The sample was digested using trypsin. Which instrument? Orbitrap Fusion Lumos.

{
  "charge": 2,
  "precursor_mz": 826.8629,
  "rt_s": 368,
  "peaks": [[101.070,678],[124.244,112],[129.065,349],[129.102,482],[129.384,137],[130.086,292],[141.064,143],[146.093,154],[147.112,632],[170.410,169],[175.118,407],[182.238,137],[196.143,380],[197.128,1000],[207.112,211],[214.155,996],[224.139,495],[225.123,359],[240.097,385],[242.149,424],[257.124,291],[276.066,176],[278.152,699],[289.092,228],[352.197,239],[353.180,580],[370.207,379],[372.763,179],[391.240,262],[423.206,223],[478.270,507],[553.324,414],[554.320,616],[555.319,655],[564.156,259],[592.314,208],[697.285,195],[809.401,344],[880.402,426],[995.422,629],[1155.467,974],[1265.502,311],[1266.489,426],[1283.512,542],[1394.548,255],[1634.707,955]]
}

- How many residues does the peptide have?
  Number of residues: 13.

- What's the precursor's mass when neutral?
  1651.711 Da, which is the difference m/z − 1.00728 multiplied by 2.

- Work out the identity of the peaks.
  101.070 a1, 129.102 y1-H2O, 130.086 y1-NH3, 147.112 y1, 214.155 a2, 224.139 b2-H2O, 225.123 b2-NH3, 242.149 b2, 257.124 int QQ, 276.066 int C(cam)D, 278.152 y2, 352.197 b3-H2O, 353.180 b3-NH3, 370.207 b3, 391.240 y3, 478.270 y4, 564.156 int QC(cam)DC(cam), 592.314 y5, 697.285 y11-H2O²⁺, 880.402 y7, 995.422 y8, 1155.467 y9, 1265.502 y10-H2O, 1266.489 y10-NH3, 1283.512 y10, 1394.548 y11-NH3

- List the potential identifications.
  QLQQC(cam)DC(cam)QNSLMK (confidence 0.99)

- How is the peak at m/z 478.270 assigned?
  What appears at m/z 478.270 is y4, namely the last 4 residues (SLMK), charge 1+.

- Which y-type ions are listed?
  y1, y2, y3, y4, y5, y7, y8, y9 and y10.

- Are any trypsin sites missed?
  There are none.

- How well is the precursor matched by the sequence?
  Calculated m/z: 826.8631; error: -0.2 ppm.